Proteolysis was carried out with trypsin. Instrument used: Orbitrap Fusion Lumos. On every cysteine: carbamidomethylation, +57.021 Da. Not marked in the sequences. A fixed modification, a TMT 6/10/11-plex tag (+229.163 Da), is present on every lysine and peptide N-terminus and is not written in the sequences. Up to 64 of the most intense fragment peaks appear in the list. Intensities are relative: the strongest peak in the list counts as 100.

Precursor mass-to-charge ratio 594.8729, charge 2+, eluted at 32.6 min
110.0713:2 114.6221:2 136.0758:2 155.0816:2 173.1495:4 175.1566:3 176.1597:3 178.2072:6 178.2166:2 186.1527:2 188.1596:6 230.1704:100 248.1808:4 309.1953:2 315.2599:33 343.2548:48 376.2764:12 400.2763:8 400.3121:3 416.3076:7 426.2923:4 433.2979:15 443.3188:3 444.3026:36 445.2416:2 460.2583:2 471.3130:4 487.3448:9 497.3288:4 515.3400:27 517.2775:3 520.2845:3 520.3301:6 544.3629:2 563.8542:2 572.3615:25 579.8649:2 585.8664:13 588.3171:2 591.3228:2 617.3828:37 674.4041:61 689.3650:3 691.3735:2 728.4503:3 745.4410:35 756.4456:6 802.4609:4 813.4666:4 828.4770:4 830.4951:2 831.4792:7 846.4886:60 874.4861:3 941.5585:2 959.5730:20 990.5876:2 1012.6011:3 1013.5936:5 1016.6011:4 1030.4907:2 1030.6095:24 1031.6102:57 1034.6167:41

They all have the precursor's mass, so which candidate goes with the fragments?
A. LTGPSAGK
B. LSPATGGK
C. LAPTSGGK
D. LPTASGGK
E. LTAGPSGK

LTAGPSGK, candidate E. b and y ion matches: 8 for A, 6 for B, 6 for C, 6 for D and 14 for E.

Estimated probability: 99%
Fragment matches: 230.1704 = cleaved tag; 674.4041 = y5; 846.4886 = y7; 343.2548 = b1; 617.3828 = y4; 444.3026 = b2; 745.4410 = y6; 315.2599 = a1; 515.3400 = b3; 572.3615 = b4; 433.2979 = y2; 585.8664 = precursor-H2O++; 376.2764 = y1; 487.3448 = a3; 416.3076 = a2; 520.3301 = y3; 756.4456 = b6; 426.2923 = b2-H2O; 813.4666 = b7; 497.3288 = b3-H2O; 828.4770 = y7-H2O; 728.4503 = a6; 309.1953 = y4++; 544.3629 = a4; 155.0816 = int GP